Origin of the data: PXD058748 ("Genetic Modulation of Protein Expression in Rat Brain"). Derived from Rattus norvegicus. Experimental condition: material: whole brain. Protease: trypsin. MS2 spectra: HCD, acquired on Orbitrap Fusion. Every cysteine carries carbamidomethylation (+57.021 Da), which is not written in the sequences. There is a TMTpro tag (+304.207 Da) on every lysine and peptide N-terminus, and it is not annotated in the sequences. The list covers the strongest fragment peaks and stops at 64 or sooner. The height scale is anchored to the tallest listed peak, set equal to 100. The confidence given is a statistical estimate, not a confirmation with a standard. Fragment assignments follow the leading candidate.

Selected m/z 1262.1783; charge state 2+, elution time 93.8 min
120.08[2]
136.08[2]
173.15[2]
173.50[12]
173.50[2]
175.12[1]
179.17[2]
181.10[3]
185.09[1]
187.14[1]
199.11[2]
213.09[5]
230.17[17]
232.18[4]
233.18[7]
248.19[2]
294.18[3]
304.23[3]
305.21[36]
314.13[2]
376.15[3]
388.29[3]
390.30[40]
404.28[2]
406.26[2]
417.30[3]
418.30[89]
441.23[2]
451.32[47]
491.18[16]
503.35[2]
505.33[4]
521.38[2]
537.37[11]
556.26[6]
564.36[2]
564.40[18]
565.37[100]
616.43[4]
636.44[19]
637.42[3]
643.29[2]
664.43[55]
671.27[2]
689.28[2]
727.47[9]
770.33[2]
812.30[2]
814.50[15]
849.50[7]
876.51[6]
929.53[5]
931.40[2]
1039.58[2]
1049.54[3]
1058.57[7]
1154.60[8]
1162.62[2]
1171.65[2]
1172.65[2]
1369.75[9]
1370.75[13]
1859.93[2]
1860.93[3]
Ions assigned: y1 +K = 451.32, y2 +L = 564.40, y3 +Y = 727.47, y4 +S = 814.50, y5 +D = 929.53, y6 +E = 1058.57, y7 +I = 1171.65, y9 +PT = 1369.75, y13 = 1859.93, b1 +I = 418.30, b2 +F = 565.37, b3 +V = 664.43, b5 +PD = 876.51, b6 +Y = 1039.58, b7 +D = 1154.60, a1 = 390.30, a2 = 537.37, a3 = 636.44, internal-PT-H2O = 181.10, internal-PD-CO = 185.09, internal-PT = 199.11, internal-PD = 213.09, internal-DPT = 314.13, internal-PDY = 376.15, internal-PTIE = 441.23, internal-PDYD = 491.18, internal-PTIED = 556.26, internal-PTIEDS = 643.29, internal-PDYDPT = 689.28, immonium F = 120.08, immonium Y = 136.08, intact tag = 305.21, y7 iso1 = 1172.65, y9 iso1 = 1370.75, y13 iso1 = 1860.93
Peptide call: IFVPDYDPTIEDSYLK
Certainty: 99%
Formula: C106[13C]14H181N19[15N]4O35; Calculated mass: 2522.3442 Da; Error: -0.8 ppm; Explained intensity: 84%; Bonds covered: 13 of 15; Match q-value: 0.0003; Observed mass: 2522.342 Da; Residues the ladder does not order: P4-D5, P8-T9